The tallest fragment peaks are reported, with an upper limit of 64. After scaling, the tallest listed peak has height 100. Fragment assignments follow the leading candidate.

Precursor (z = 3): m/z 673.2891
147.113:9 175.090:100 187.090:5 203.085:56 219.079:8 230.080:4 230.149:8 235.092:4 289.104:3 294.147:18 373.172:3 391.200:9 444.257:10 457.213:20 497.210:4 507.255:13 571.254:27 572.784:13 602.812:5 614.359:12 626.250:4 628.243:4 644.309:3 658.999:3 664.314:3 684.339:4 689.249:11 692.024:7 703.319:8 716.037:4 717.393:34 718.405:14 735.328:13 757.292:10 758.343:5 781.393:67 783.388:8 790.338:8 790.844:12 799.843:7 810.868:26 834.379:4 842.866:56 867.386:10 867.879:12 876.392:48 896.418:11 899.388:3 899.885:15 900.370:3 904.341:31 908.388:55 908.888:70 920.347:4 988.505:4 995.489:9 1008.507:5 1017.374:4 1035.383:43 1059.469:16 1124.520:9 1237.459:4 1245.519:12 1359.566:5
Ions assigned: {"y1 +K": 147.113, "y2 +M(ox)": 294.147, "y3 +Y": 457.213, "y4 +N": 571.254, "y5 +I": 684.339, "y6 +P": 781.393, "y6²⁺": 391.200, "y7 +D": 896.418, "y12²⁺": 735.328, "y14²⁺ +SQ": 842.866, "y15²⁺ +M": 908.388, "b2 +AM": 203.085, "b11": 1237.459, "y2-CH4SO": 230.149, "y4-CH4SO": 507.255, "y6-CH4SO": 717.393, "y8-CH4SO": 995.489, "y9-CH4SO": 1124.520, "y12-CH4SO²⁺": 703.319, "y13-H2O²⁺": 790.338, "y13-NH3²⁺": 790.844, "y14-CH4SO²⁺": 810.868, "y15-CH4SO²⁺": 876.392, "y15-H2O²⁺": 899.388, "a2": 175.090, "internal MS": 219.079, "y15²⁺ iso1": 908.888}
Call: AMMSQSGHEYDPINYM(ox)K (99%)
Modified residues: oxidation on M16; Monoisotopic mass: 2016.8380 Da; Bonds covered: 10 of 16; Protein match: E3 ubiquitin-protein ligase RBBP6 (RBBP6, Q7Z6E9); Residues: 133-149; Measured neutral mass: 2016.845 Da

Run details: The biological source of the sample is Homo sapiens. Experimental condition: strain: HEK293T; material: cells. The protease here was trypsin. Fragmented by HCD.